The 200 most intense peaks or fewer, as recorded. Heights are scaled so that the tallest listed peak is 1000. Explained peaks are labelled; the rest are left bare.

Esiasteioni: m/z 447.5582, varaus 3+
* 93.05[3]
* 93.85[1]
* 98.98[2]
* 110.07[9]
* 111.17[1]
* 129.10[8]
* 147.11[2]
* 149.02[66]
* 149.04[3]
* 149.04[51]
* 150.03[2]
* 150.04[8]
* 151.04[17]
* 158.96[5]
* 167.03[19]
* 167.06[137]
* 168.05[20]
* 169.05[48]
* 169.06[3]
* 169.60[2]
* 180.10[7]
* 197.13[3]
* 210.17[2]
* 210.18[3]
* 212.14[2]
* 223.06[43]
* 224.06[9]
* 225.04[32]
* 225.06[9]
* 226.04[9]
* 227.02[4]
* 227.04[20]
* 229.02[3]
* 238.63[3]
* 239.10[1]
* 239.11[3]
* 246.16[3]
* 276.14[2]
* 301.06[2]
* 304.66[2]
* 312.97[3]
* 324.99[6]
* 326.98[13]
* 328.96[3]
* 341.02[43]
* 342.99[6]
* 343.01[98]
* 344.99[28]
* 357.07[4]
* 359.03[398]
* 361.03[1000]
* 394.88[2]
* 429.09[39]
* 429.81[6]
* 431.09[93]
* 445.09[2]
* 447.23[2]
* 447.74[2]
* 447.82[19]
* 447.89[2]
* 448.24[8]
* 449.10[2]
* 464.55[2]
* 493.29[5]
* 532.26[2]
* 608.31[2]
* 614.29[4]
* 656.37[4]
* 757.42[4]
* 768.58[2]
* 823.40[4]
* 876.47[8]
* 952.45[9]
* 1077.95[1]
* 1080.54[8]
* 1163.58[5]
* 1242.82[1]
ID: no peptide assigned

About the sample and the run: In terms of species, the sample is from Nitrososphaera viennensis EN76. The sample: strain: EN76; material: membrane fraction; medium: freshwater medium with ammonium chloride and pyruvate; setting: continuous bioreactor culture; extract: n-dodecyl-beta-D-maltoside solubilised membrane proteins, gel bands. The protease used was trypsin. What were the spectra measured on? Q Exactive HF. Fragments with a clear isotope pattern were recalculated as singly charged ions.